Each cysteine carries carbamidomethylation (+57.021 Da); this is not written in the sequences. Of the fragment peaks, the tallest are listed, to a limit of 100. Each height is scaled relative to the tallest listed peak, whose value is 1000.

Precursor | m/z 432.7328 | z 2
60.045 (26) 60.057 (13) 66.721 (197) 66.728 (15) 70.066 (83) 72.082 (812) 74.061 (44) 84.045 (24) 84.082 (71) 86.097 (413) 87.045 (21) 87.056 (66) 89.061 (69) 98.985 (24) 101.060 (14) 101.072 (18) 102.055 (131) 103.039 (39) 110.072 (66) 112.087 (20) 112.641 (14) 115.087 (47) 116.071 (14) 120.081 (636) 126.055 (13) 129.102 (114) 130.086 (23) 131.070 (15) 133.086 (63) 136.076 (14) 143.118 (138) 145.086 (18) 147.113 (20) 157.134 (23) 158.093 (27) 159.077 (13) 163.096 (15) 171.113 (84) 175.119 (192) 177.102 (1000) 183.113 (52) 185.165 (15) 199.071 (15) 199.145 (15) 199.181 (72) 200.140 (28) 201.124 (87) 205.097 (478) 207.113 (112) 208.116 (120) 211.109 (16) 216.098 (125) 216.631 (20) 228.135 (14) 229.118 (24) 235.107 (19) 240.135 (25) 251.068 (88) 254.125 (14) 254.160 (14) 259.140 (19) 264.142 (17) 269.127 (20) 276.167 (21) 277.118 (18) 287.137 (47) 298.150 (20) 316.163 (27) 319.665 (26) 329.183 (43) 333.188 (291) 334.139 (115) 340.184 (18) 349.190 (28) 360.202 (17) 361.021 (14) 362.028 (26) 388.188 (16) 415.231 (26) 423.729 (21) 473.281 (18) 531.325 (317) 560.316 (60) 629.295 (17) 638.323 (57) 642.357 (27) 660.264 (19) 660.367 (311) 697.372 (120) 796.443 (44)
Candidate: GFEVVGTR
Probability correct: 99%
Other contenders: -
Molecular formula: C38H61N11O12 | Theoretical neutral mass: 863.4501 Da | Mass error: +1.1 ppm | Intensity explained: 62% | Protein match: Uncharacterized protein (MXAN_3989, Q1D5A4) | Protein positions: 103-110 | Neutral mass: 863.451 Da | Order taken from the database: G1-F2
Ion assignments: 72.08 -> Imm-V | 74.06 -> Imm-T | 84.05 -> Imm-E-H2O | 102.06 -> Imm-E | 112.09 -> Imm-R-NH3 | 120.08 -> Imm-F | 158.09 -> y1-NH3 | 159.08 -> internal-GT | 175.12 -> y1 | 177.10 -> a2 | 199.15 -> internal-VV | 201.12 -> internal-EV-CO | 205.10 -> b2 | 208.12 -> y4-NH3²⁺ | 211.11 -> internal-EV-H2O | 216.63 -> y4²⁺ | 229.12 -> internal-EV | 259.14 -> y2-NH3 | 276.17 -> y2 | 277.12 -> internal-FE | 316.16 -> y3-NH3 | 333.19 -> y3 | 334.14 -> b3 | 415.23 -> y4-NH3 | 423.73 -> p-H2O²⁺ | 531.33 -> y5 | 642.36 -> y6-H2O | 660.37 -> y6

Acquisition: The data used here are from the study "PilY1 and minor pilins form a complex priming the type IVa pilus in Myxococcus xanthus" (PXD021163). The biological material was derived from Myxococcus xanthus DK 1622. The study asks how PilY1 and four minor pilins contribute to type IVa pilus extension in Myxococcus xanthus. Label-free proteomics was used on whole-cell extracts of cells grown on CTT agar and on pull-downs of tagged PilY1.3 or PilW3 against tagged GFP controls, to find interaction partners within the pilus machine. Conditions of this sample: strain: DK1622 derivative. Digestion protease: trypsin. Instrument for these spectra: Q Exactive.